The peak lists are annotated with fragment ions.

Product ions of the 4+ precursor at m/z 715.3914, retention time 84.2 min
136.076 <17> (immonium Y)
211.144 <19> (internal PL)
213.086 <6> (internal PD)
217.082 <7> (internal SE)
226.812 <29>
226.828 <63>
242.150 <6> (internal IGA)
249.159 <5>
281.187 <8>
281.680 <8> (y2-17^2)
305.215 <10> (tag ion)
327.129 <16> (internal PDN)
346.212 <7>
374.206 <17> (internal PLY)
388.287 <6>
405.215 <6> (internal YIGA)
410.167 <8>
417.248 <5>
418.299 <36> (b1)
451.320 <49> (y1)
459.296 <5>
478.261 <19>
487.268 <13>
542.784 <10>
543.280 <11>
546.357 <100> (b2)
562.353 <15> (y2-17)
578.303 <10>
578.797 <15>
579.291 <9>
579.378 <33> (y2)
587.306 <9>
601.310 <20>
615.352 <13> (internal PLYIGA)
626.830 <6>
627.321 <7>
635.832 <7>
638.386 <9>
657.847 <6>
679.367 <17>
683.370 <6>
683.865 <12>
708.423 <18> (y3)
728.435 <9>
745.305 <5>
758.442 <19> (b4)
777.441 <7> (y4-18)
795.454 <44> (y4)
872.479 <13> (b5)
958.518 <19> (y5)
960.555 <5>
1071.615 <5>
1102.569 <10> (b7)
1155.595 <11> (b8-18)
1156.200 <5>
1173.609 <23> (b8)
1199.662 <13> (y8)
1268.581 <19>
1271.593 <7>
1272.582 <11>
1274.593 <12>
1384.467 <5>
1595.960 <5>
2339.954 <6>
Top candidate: (+304.21)-LQPDNTEAPLYIGALYSEQK(+304.21) - 99%
Molecular formula: C117[13C]14H206N26[15N]4O40
Order taken from the database: P3-D4, T6-E7, P9-I12, G13-L15

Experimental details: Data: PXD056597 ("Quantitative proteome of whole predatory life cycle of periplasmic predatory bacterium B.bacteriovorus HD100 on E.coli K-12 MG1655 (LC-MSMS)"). organism=Bdellovibrio bacteriovorus HD100. Sample conditions: strain: HD100 and K-12 MG1655; material: cell pellet; genotype: wild type; medium: Ca/HEPES buffer. The protease here was trypsin. Measured on Orbitrap Fusion Lumos.